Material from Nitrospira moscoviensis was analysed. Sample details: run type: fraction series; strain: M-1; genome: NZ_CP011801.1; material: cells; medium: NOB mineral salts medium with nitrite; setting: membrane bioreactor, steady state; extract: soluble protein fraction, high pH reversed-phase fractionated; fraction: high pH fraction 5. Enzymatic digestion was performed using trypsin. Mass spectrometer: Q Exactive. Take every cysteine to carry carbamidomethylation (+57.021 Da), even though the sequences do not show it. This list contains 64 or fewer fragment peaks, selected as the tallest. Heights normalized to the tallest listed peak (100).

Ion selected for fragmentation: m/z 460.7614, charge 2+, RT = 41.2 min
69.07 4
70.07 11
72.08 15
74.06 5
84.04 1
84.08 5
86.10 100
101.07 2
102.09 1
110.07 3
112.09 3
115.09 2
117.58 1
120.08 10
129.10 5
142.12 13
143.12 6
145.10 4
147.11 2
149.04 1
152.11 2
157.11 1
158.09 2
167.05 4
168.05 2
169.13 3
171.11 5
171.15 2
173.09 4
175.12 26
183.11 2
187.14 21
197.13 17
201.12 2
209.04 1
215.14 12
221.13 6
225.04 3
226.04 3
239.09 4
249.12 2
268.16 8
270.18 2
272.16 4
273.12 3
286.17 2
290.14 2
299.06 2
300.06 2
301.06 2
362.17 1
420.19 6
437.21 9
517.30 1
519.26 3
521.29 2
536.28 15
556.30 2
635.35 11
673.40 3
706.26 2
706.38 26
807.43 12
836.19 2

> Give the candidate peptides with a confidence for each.
ITAVVFDR, 99%

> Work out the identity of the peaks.
86.10 = imm L/I, 175.12 = y1+, 706.38 = y6+, 187.14 = a2+, 197.13 = b2-H2O+, 536.28 = y4+, 72.08 = imm V, 807.43 = y7+, 215.14 = b2+, 635.35 = y5+, 120.08 = imm F, 437.21 = y3+, 268.16 = b3-H2O+, 143.12 = int(AV-CO), 420.19 = y3-NH3+, 74.06 = imm T, 171.11 = int(AV), 145.10 = int(TA-CO), 173.09 = int(TA), 272.16 = int(TAV), 273.12 = y2-NH3+, 112.09 = imm R-NH3, 519.26 = y4-NH3+, 158.09 = y1-NH3+, 286.17 = b3+, 290.14 = y2+, 270.18 = int(AVV), 362.17 = int(VFD), 157.11 = y1-H2O+

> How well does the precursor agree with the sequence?
The m/z should be 460.7636 in theory, so the error is -4.9 ppm.

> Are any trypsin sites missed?
No, none.